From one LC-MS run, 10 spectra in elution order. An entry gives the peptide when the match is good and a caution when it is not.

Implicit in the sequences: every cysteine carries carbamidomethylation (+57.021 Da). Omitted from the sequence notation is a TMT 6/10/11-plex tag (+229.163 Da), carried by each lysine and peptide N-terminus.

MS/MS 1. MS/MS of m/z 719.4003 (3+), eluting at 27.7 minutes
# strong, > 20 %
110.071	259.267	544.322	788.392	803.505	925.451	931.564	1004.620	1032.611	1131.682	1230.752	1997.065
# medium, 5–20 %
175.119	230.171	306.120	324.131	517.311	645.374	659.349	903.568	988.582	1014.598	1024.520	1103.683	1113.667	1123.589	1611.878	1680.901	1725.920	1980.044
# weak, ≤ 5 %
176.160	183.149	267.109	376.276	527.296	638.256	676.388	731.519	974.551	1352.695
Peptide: KTN[+0.9840]QTVVHEDNAAIR isolated at M+1 (confidence 90%)
Modified residues: deamidation on N3
Intensity explained: 69%
Taxon: Bacillus subtilis
Fragment matches: [(110.071, "Imm-H"), (175.119, "y1"), (230.171, "intact tag"), (267.109, "internal HE"), (527.296, "y5-17"), (544.322, "y5"), (659.349, "y6"), (788.392, "y7"), (803.505, "b3"), (903.568, "a4"), (925.451, "y8"), (931.564, "b4"), (1004.620, "a5"), (1014.598, "b5-18"), (1024.520, "y9"), (1032.611, "b5"), (1103.683, "a6"), (1113.667, "b6-18"), (1123.589, "y10"), (1131.682, "b6"), (1230.752, "b7"), (1352.695, "y12"), (1611.878, "b10"), (1725.920, "b11")]

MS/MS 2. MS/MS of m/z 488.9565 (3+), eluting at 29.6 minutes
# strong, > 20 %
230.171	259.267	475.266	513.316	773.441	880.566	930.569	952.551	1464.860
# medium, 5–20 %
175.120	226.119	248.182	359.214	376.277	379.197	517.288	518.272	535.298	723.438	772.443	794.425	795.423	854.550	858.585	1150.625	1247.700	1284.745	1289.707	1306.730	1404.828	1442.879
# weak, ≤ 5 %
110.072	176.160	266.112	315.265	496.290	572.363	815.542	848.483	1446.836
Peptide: EVKDPQLR with a sodium ion in place of a proton (+21.982 Da); the site is not settled (confidence 90%)
Taxon: Bacillus subtilis
Fragment matches: [(175.120, "y1"), (230.171, "intact tag"), (359.214, "b1"), (496.290, "y4-17"), (513.316, "y4"), (815.542, "b3"), (952.551, "b4"), (1464.860, "p")]

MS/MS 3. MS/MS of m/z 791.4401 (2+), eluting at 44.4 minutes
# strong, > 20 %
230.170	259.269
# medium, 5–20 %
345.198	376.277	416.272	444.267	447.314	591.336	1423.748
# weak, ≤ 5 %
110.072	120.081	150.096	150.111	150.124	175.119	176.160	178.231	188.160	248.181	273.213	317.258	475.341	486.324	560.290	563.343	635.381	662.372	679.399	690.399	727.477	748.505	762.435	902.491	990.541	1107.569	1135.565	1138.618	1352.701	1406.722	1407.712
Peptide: DVFAQTNEAK isolated at M+1 (confidence 99%)
Modified residues: only the fixed ones
Intensity explained: 38%
Taxon: Bacillus subtilis
Fragment matches: [(120.081, "Imm-F"), (230.170, "intact tag"), (345.198, "b1"), (376.277, "y1"), (416.272, "a2"), (444.267, "b2"), (447.314, "y2"), (563.343, "a3"), (591.336, "b3"), (662.372, "b4"), (690.399, "y4"), (990.541, "y7")]

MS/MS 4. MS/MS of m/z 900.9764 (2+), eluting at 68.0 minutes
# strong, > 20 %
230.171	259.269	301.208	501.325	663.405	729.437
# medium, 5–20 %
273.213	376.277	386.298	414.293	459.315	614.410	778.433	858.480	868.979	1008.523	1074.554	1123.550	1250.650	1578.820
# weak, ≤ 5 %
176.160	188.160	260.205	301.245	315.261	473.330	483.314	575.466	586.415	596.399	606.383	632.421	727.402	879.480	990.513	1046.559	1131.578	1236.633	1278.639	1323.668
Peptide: ALSLN[+0.9840]ETDGFM[+15.9949]K (confidence 99%)
Modified residues: deamidation on N5 and oxidation on M11
Intensity explained: 70%
Taxon: Bacillus subtilis
Fragment matches: [(230.171, "intact tag"), (273.213, "a1"), (301.208, "b1"), (376.277, "y1"), (386.298, "a2"), (414.293, "b2"), (459.315, "y2-64"), (473.330, "a3"), (483.314, "b3-18"), (501.325, "b3"), (586.415, "a4"), (596.399, "b4-18"), (606.383, "y3-64"), (614.410, "b4"), (663.405, "y4-64"), (727.402, "y4"), (729.437, "b5"), (778.433, "y5-64"), (858.480, "b6"), (868.979, "p-64^2"), (879.480, "y6-64"), (1008.523, "y7-64"), (1046.559, "a8"), (1074.554, "b8"), (1123.550, "y8-64"), (1131.578, "b9"), (1236.633, "y9-64"), (1250.650, "a10"), (1278.639, "b10"), (1323.668, "y10-64")]

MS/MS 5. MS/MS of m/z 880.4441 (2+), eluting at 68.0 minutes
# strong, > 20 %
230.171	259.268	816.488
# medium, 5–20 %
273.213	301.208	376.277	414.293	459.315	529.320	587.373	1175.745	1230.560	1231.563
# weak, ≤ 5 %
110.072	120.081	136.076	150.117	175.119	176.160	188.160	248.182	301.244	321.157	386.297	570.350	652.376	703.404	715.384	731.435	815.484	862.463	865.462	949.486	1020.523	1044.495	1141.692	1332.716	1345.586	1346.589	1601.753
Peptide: AIN[+0.9840]GEFSAIQCYR isolated at M+1 (confidence 70%)
Fragment matches: [(120.081, "Imm-F"), (136.076, "Imm-Y"), (175.119, "y1"), (230.171, "intact tag"), (273.213, "a1"), (301.208, "b1"), (321.157, "y2-17"), (386.297, "a2"), (414.293, "b2"), (529.320, "b3"), (715.384, "b5"), (949.486, "b7"), (1020.523, "b8"), (1044.495, "y8"), (1230.560, "y10"), (1231.563, "y10 M+1"), (1345.586, "y11"), (1346.589, "y11 M+1")]

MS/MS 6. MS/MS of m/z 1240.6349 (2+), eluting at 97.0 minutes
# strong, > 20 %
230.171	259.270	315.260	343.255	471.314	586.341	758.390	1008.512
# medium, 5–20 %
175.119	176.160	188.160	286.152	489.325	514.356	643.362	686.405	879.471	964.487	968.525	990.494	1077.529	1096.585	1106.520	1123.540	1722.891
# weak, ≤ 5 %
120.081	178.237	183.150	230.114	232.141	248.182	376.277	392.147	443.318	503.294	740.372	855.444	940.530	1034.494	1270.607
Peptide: IQN[+0.9840]GDPIAGLFDEFTQTVQR isolated at M+1 (confidence 90%)
Modified residues: deamidation on N3
Intensity explained: 71%
Taxon: Bacillus subtilis
Fragment matches: [(120.081, "Imm-F"), (175.119, "y1"), (230.114, "internal TQ"), (230.171, "intact tag"), (286.152, "y2-17"), (315.260, "a1"), (343.255, "b1"), (392.147, "internal FDE"), (443.318, "a2"), (471.314, "b2"), (503.294, "y4"), (586.341, "b3"), (643.362, "b4"), (740.372, "b5-18"), (758.390, "b5"), (855.444, "b6"), (879.471, "y7"), (940.530, "a7"), (968.525, "b7"), (990.494, "y8-18"), (1008.512, "y8"), (1096.585, "b9"), (1106.520, "y9-17"), (1123.540, "y9"), (1270.607, "y10")]

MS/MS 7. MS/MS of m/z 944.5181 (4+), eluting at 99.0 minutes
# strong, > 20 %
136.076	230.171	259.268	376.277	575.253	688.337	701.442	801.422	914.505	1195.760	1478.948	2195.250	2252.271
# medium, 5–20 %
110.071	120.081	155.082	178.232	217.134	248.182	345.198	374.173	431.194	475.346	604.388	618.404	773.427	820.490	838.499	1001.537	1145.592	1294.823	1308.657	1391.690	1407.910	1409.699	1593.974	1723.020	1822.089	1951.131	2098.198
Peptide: N[+0.9840]DDIIISSGYTIGPFEVEDALVKHPEVK isolated at M+1 (confidence 90%)
Modified residues: deamidation on N1
Intensity explained: 85%
Taxon: Bacillus subtilis
Fragment matches: [(110.071, "Imm-H"), (120.081, "Imm-F"), (136.076, "Imm-Y"), (155.082, "internal GP"), (230.171, "intact tag"), (345.198, "b1"), (374.173, "internal PFE"), (376.277, "y1"), (431.194, "internal GPFE"), (475.346, "y2"), (575.253, "b3"), (604.388, "y3"), (688.337, "b4"), (701.442, "y4"), (773.427, "a5"), (801.422, "b5"), (820.490, "y5-18"), (838.499, "y5"), (914.505, "b6"), (1001.537, "b7"), (1145.592, "b9"), (1195.760, "y6"), (1294.823, "y7"), (1308.657, "b10"), (1391.690, "b11-18"), (1407.910, "y8"), (1409.699, "b11"), (1478.948, "y9"), (1593.974, "y10"), (1723.020, "y11"), (1822.089, "y12"), (1951.131, "y13"), (2098.198, "y14"), (2195.250, "y15"), (2252.271, "y16")]

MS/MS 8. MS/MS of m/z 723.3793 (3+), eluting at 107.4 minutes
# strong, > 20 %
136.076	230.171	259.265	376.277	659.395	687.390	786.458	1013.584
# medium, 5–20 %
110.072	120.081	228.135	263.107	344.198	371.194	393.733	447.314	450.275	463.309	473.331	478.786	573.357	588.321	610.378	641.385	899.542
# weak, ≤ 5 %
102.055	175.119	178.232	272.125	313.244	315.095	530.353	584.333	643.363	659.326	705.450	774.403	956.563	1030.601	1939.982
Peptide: GETLGVLGESGCGKSTTG (confidence 35%) / GETLGLVGESGCGKSTTG (confidence 25%)
These differ by one swap of neighbours.
Fragment matches (first sequence): [(102.055, "Imm-E"), (230.171, "intact tag"), (659.395, "a5"), (687.390, "b5"), (786.458, "b6"), (899.542, "b7"), (956.563, "b8")]

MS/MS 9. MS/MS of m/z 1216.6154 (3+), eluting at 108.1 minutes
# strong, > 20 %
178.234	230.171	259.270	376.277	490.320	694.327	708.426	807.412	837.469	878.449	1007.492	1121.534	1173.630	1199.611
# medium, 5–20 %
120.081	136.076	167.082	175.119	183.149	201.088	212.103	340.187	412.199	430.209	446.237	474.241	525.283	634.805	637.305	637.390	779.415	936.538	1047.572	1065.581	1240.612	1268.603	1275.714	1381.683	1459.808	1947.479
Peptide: EDYGIAENFLYTLNGEEPSPIEVEAFNK isolated at M+1 (confidence 80%) / EDYGIAENFLYTLN[+0.9840]GEEPSPIEVEAFNK (confidence 15%)
A deamidated peptide is hard to tell from a heavier isotope of the unmodified one.
Taxon: Bacillus subtilis
Fragment matches (first sequence): [(120.081, "Imm-F"), (136.076, "Imm-Y"), (201.088, "internal AE"), (230.171, "intact tag"), (340.187, "internal PIE"), (376.277, "y1"), (474.241, "b2"), (490.320, "y2"), (637.305, "b3"), (637.390, "y3"), (694.327, "b4"), (708.426, "y4"), (779.415, "a5"), (807.412, "b5"), (837.469, "y5"), (878.449, "b6"), (936.538, "y6"), (1007.492, "b7"), (1047.572, "y7-18"), (1065.581, "y7"), (1121.534, "b8"), (1240.612, "a9"), (1268.603, "b9"), (1275.714, "y9"), (1381.683, "b10"), (1459.808, "y11")]

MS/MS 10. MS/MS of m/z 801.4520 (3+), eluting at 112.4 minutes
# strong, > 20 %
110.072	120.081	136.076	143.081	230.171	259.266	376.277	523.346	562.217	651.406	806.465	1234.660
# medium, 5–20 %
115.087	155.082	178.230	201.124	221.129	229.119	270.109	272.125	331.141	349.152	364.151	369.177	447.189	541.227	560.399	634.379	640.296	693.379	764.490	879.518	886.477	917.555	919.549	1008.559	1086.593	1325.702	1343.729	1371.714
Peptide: TNTFLIEGEHLVEEALK isolated at M+1 (confidence 99%)
Modified residues: only the fixed ones
Intensity explained: 34%
Taxon: Bacillus subtilis
Fragment matches: [(110.072, "Imm-H"), (120.081, "Imm-F"), (230.171, "intact tag"), (376.277, "y1"), (560.399, "y3"), (693.379, "b4"), (806.465, "b5"), (917.555, "y6"), (919.549, "b6"), (1234.660, "b9"), (1343.729, "a10"), (1371.714, "b10")]

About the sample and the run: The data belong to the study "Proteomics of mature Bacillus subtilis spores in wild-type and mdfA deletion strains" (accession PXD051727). Sample species: Bacillus subtilis PY79. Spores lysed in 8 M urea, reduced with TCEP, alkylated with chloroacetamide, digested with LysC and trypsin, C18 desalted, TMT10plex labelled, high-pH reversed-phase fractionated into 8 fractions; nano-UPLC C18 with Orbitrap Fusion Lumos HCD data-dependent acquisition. Conditions of this sample: strain: PY79; material: mature spores; extract: high pH reversed-phase peptide fraction; fraction: 3. The enzyme used for digestion was trypsin.